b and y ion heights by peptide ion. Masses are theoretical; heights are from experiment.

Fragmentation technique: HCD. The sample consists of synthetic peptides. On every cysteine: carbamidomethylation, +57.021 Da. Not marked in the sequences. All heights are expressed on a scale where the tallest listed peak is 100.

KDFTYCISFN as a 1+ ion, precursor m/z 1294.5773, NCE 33
[
133.061: 6 <y(1)>
244.129: 54 <b(2)>
280.129: 16 <y(2)>
367.161: 13 <y(3)>
391.198: 49 <b(3)>
492.245: 36 <b(4)>
640.276: 13 <y(5)>
655.309: 74 <b(5)>
815.339: 100 <b(6)>
928.423: 78 <b(7)>
1015.455: 39 <b(8)>
1162.524: 28 <b(9)>
]

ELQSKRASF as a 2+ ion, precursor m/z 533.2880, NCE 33
[
166.086: 9 <y(1)>
243.134: 9 <b(2)>
253.118: 7 <y(2)>
348.195: 6 <y(6)++>
412.225: 29 <y(7)++>
450.749: 31 <b(8)++>
468.767: 37 <y(8)++>
480.257: 24 <y(4)>
608.352: 21 <y(5)>
695.383: 100 <y(6)>
823.442: 73 <y(7)>
936.526: 4 <y(8)>
]

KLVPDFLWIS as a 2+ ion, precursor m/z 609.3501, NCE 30
[
106.050: 6 <y(1)>
219.134: 25 <y(2)>
242.186: 2 <b(2)>
341.255: 33 <b(3)>
405.213: 3 <y(3)>
407.247: 2 <b(7)++>
500.287: 8 <b(8)++>
553.334: 3 <b(5)>
700.403: 15 <b(6)>
813.487: 83 <b(7)>
877.445: 3 <y(7)>
999.566: 100 <b(8)>
1112.650: 5 <b(9)>
]

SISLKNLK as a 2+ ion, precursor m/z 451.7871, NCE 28
[
147.113: 17 <y(1)>
201.123: 23 <b(2)>
260.197: 3 <y(2)>
288.155: 6 <b(3)>
351.729: 25 <y(6)++>
374.240: 8 <y(3)>
378.734: 3 <b(7)++>
408.271: 9 <y(7)++>
502.335: 12 <y(4)>
615.419: 10 <y(5)>
643.377: 2 <b(6)>
702.451: 100 <y(6)>
756.461: 4 <b(7)>
]

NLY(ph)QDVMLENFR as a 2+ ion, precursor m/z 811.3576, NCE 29
[
175.119: 11 <y(1)>
228.134: 43 <b(2)>
322.187: 8 <y(2)>
436.230: 23 <y(3)>
471.164: 23 <b(3)>
565.273: 39 <y(4)>
599.223: 3 <b(4)>
678.357: 50 <y(5)>
714.249: 17 <b(5)>
754.336: 4 <y(11)++>
809.397: 100 <y(6)>
813.318: 11 <b(6)>
908.466: 41 <y(7)>
1023.493: 60 <y(8)>
1151.551: 74 <y(9)>
1394.581: 80 <y(10)>
]

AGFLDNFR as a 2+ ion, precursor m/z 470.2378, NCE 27
[
129.066: 7 <b(2)>
175.119: 3 <y(1)>
276.134: 29 <b(3)>
322.187: 5 <y(2)>
332.674: 6 <y(5)++>
389.218: 2 <b(4)>
406.208: 15 <y(6)++>
434.719: 2 <y(7)++>
436.230: 21 <y(3)>
551.257: 100 <y(4)>
664.341: 95 <y(5)>
811.410: 17 <y(6)>
868.431: 18 <y(7)>
]

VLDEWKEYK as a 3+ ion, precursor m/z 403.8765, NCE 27
[
147.113: 20 <y(1)>
213.160: 11 <b(2)>
310.176: 36 <y(2)>
328.187: 3 <b(3)>
377.200: 16 <y(5)++>
386.205: 1 <b(6)++>
439.219: 17 <y(3)>
441.721: 13 <y(6)++>
499.235: 87 <y(7)++>
555.777: 100 <y(8)++>
567.314: 21 <y(4)>
753.393: 33 <y(5)>
882.436: 20 <y(6)>
997.463: 24 <y(7)>
]

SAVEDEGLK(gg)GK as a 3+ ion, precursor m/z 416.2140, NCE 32
[
147.113: 6 <y(1)>
159.076: 46 <b(2)>
204.134: 41 <y(2)>
223.640: 1 <y(3)++>
258.145: 17 <b(3)>
280.182: 5 <y(4)++>
308.692: 2 <y(5)++>
387.187: 7 <b(4)>
446.272: 100 <y(3)>
502.214: 8 <b(5)>
559.356: 26 <y(4)>
616.378: 48 <y(5)>
631.257: 1 <b(6)>
688.278: 2 <b(7)>
745.420: 16 <y(6)>
860.447: 33 <y(7)>
989.490: 18 <y(8)>
]

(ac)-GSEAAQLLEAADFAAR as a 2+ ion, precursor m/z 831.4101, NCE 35
[
175.119: 13 <y(1)>
187.071: 5 <b(2)>
246.156: 8 <y(2)>
316.114: 58 <b(3)>
317.193: 8 <y(3)>
387.151: 100 <b(4)>
458.188: 52 <b(5)>
464.262: 40 <y(4)>
579.289: 18 <y(5)>
586.247: 13 <b(6)>
650.326: 18 <y(6)>
699.331: 23 <b(7)>
721.363: 32 <y(7)>
812.415: 3 <b(8)>
850.405: 45 <y(8)>
963.489: 58 <y(9)>
1076.573: 35 <y(10)>
1204.632: 18 <y(11)>
1275.669: 12 <y(12)>
1346.706: 3 <y(13)>
]

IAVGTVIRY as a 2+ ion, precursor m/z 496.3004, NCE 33
[
182.081: 16 <y(1)>
185.128: 62 <b(2)>
284.197: 3 <b(3)>
338.182: 5 <y(2)>
451.266: 12 <y(3)>
550.335: 11 <y(4)>
651.382: 15 <y(5)>
708.404: 100 <y(6)>
807.472: 92 <y(7)>
878.509: 51 <y(8)>
]